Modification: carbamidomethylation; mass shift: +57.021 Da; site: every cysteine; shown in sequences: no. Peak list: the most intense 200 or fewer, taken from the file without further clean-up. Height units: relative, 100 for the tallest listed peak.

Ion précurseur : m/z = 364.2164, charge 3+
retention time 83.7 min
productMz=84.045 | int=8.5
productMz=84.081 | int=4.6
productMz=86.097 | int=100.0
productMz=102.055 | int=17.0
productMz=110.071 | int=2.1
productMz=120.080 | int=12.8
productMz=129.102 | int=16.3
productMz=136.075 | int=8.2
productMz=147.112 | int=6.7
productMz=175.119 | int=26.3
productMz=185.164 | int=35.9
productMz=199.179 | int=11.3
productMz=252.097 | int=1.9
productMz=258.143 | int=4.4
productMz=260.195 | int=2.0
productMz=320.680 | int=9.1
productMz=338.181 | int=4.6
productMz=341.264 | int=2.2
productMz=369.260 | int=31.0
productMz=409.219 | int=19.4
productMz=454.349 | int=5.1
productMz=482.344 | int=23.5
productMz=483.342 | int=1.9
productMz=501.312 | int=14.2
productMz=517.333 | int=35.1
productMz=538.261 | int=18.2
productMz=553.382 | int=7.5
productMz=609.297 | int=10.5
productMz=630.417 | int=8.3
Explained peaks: 86.097 is immonium L/I, 369.260 is b3, 175.119 is y1, 482.344 is b4, 409.219 is y3, 538.261 is y4, 102.055 is immonium E, 120.080 is b2-NH3^2+, 609.297 is y5, 84.045 is immonium E-H2O, 136.075 is immonium Y, 553.382 is b5, 454.349 is a4, 338.181 is y2, 341.264 is a3
Candidate: RVLLAEAYR
P(correct): 99%
Modifications: none
Molecular formula: C49H83N15O13
Precursor error: -1.9 ppm
Matched intensity: 66%
Backbone bonds with an ion: 6 of 8
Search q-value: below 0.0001
Precursor neutral mass: 1089.627 Da
Stretches of unproven order: R1-L3

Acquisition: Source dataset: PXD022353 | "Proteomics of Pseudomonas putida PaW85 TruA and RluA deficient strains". Sample origin: Pseudomonas putida KT2440. Recorded for this sample: strain: PaW85 (KT2440 isogenic); material: whole cells; genotype: wild type; medium: M9 glucose + casamino acids; time: mid-log phase. Enzymatic digestion was performed using trypsin. Run on LTQ Orbitrap XL.